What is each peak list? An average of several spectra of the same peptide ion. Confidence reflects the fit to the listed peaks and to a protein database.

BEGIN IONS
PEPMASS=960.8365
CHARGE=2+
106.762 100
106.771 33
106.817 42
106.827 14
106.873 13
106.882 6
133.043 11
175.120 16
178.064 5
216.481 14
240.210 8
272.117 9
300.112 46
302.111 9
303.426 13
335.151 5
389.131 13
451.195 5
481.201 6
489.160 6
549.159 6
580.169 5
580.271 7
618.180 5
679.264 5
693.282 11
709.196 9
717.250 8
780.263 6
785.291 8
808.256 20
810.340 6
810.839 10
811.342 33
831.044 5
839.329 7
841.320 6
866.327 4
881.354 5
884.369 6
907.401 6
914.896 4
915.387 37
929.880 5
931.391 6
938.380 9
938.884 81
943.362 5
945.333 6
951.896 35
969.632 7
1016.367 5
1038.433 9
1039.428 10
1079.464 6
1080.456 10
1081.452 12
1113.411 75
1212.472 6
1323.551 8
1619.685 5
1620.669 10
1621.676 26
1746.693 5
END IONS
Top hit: PMC[Carbamidomethyl]C[Carbamidomethyl]C[Carbamidomethyl]VPAC[Carbamidomethyl]SC[Carbamidomethyl]SSC[Carbamidomethyl]GK
Certainty: 0.99
Modified residues: carbamidomethylation on C3, carbamidomethylation on C4, carbamidomethylation on C5, carbamidomethylation on C9, carbamidomethylation on C11 and carbamidomethylation on C14; Chemical formula: C70H117N23O26S7; Stretches of unproven order: P1-C3, S10-S12, S13-K16
Ions assigned: imm C(cam) 133.043 | b3 389.131 | y4 451.195 | b4 549.159 | b5 709.196 | a6 780.263 | y7 785.291 | b6 808.256 | y8 945.333 | y9 1016.367 | y10 1113.411 | y11 1212.472

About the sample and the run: Organism of origin: Escherichia coli. For these spectra the fragmentation method was HCD.